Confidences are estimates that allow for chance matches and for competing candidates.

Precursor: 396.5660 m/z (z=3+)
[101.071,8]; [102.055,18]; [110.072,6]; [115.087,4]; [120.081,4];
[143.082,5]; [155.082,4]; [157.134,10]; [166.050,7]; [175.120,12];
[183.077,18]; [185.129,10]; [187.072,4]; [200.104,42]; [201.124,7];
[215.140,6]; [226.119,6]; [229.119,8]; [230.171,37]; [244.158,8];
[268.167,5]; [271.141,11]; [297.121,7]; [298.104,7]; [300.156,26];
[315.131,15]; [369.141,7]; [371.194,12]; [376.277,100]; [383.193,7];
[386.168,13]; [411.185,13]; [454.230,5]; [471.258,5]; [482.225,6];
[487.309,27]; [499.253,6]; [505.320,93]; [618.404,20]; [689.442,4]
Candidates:
* AQADLALEK(tmt) (near certain, 99%)
Elemental formula: C49[13C]4H91N12[15N]O17; Calculated monoisotopic mass: 1186.6760 Da; Backbone bonds with an ion: 7 of 8; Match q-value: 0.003; Source protein: Nuclear mitotic apparatus protein 1 (NUMA1, Q14980); Protein positions: 1016-1024; Measured neutral mass: 1186.676 Da
Peak labels:
immonium Q 101.071
immonium E 102.055
internal-LA-CO 157.134
b2-NH3 183.077
internal-LA 185.129
internal-AD 187.072
b2 200.104
internal-DL-CO 201.124
internal-DL 229.119
cleaved tag 230.171
y2-H2O^2 244.158
b3 271.141
internal-ADL 300.156
internal-QAD 315.131
b4-NH3 369.141
internal-ADLA 371.194
y1 376.277
b4 386.168
a5 471.258
b5-NH3 482.225
y2-H2O 487.309
b5 499.253
y2 505.320
y3 618.404
y4 689.442

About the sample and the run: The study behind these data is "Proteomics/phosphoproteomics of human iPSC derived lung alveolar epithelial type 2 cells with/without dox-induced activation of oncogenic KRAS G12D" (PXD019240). The analysed material came from Homo sapiens. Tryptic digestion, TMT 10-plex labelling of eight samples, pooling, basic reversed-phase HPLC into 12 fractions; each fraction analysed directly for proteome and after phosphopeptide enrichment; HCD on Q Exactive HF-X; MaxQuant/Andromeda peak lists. Sample details: strain: iPSC line with NKX2-1 GFP and SFTPC tdTomato reporters; material: iPSC-derived alveolar epithelial type 2 cells; genotype: doxycycline-inducible KRAS G12D in AAVS1; extract: whole proteome; tmt mix: doxycycline vs vehicle. Digest: trypsin. The data come from Q Exactive HF-X. The peak lists were processed by MaxQuant, which moves fragments of known charge to their 1+ m/z.